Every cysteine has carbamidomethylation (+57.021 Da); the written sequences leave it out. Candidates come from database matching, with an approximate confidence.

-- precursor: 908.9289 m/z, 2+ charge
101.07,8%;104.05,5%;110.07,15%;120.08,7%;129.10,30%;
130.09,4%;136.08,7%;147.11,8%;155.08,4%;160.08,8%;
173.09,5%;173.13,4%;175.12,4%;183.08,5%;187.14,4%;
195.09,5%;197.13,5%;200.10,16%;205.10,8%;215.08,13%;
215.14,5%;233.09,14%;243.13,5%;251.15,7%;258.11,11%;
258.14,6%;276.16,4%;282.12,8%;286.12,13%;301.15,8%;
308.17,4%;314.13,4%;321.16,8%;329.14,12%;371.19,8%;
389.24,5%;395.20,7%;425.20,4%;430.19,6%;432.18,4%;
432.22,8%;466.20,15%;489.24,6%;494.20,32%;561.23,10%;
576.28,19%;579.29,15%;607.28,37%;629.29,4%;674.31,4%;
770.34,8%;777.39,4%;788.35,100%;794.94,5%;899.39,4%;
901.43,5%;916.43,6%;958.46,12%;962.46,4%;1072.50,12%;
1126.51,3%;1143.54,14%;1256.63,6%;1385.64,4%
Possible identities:
#1 MTAQELANGIPDSGHLY, 99%
Mass error: -1.6 ppm | Matched intensity: 74% | Bonds covered: 10 of 16 | Taxon: Homo sapiens
Annotated peaks:
y(3) +HLY: 432.22
y(4) +G: 489.24
y(5) +S: 576.28
y(7) +PD: 788.35
y(8) +I: 901.43
y(9) +G: 958.46
y(10) +N: 1072.50
y(11) +A: 1143.54
y(12) +L: 1256.63
b(2) +MT: 233.09
b(5) +AQE: 561.23
b(6) +L: 674.31
b(14): 1385.64
y(7)-H2O: 770.34
y(11)-NH3: 1126.51
b(2)-H2O: 215.08
b(3)-H2O: 286.12
b(9)-NH3: 899.39
a(2): 205.10
internal TA-H2O: 155.08
internal TA: 173.09
internal GH: 195.09
internal AQ: 200.10
internal EL-CO: 215.14
internal EL: 243.13
internal HL: 251.15
internal QE: 258.11
internal SGH: 282.12
internal TAQ: 301.15
internal GHL: 308.17
internal AQE: 329.14
internal QEL: 371.19
internal SGHL: 395.20
internal TAQE: 430.19
internal PDSGH: 494.20
internal PDSGHL: 607.28
imm. Q: 101.07
imm. M: 104.05
imm. H: 110.07
imm. Y: 136.08

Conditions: The sample comes from Homo sapiens. Recorded for this sample: run type: fraction series; strain: HCCLM3; material: cells; health: hepatocellular carcinoma; method: Q Exactive, data-dependent LC-MS/MS. Fragmentation used: HCD.